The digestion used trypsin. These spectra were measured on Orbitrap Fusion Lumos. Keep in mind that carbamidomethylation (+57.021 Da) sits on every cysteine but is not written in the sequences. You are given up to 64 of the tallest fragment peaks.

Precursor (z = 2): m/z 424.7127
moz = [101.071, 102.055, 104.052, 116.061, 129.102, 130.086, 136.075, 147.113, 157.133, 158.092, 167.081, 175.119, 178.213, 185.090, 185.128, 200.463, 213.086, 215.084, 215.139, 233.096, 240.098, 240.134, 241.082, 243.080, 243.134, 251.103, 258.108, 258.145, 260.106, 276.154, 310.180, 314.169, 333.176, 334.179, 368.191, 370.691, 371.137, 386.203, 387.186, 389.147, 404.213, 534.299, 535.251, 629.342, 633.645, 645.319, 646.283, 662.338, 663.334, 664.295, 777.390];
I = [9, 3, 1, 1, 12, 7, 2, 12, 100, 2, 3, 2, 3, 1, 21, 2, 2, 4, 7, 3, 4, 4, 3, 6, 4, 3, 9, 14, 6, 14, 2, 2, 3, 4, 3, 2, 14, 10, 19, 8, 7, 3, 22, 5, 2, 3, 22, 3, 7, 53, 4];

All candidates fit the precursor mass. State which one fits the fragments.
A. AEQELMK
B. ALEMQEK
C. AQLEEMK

Option B.

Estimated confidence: high
Ions assigned:
mz,ion
157.133,a2+
664.295,y5+
535.251,y4+
646.283,y5-H2O+
185.128,b2+
387.186,y3-NH3+
276.154,y2+
371.137,int EMQ-H2O
258.145,y2-H2O+
147.113,y1+
129.102,y1-H2O+
386.203,y3-H2O+
258.108,int QE
101.071,imm. Q
389.147,int EMQ
404.213,y3+
215.139,int LE-CO
130.086,y1-NH3+
260.106,int MQ
243.134,int LE
240.098,int QE-H2O
102.055,imm. E
314.169,b3+
104.052,imm. M